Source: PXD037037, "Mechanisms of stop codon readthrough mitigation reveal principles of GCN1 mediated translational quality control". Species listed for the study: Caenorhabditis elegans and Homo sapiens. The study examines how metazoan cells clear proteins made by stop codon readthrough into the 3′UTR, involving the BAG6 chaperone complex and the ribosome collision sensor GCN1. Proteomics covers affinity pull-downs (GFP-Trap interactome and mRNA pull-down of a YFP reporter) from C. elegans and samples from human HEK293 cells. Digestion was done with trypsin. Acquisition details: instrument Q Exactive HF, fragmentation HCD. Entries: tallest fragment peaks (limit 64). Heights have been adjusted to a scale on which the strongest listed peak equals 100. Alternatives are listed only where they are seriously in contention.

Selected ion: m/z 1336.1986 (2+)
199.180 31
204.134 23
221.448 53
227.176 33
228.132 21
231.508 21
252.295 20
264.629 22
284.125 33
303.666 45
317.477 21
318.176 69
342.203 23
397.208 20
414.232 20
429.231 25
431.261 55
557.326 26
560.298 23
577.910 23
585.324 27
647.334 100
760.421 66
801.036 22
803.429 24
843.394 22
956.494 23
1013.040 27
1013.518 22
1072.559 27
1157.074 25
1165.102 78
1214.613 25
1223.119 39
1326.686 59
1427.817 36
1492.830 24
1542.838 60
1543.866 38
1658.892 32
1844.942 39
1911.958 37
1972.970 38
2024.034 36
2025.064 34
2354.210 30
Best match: ILDSVGIEADDDRLNK[Carboxymethyl]VISELNGK
Match probability: 0.35
Also possible: another sequence or form (0.65)
Identified fragments: 199.180 (a_2), 204.134 (y_2), 227.176 (b_2), 318.176 (y_3), 342.203 (b_3), 414.232 (y_4-NH3), 429.231 (b_4), 431.261 (y_4), 560.298 (y_5), 585.324 (b_6), 647.334 (y_6), 760.421 (y_7), 956.494 (b_17^2), 1013.040 (b_18^2), 1013.518 (b_10), 1072.559 (y_19^2), 1157.074 (y_21-NH3^2), 1214.613 (y_22-NH3^2), 1223.119 (y_22^2), 1543.866 (y_13), 1658.892 (y_14), 1844.942 (y_16), 1911.958 (b_17), 2025.064 (b_18), 2354.210 (b_21)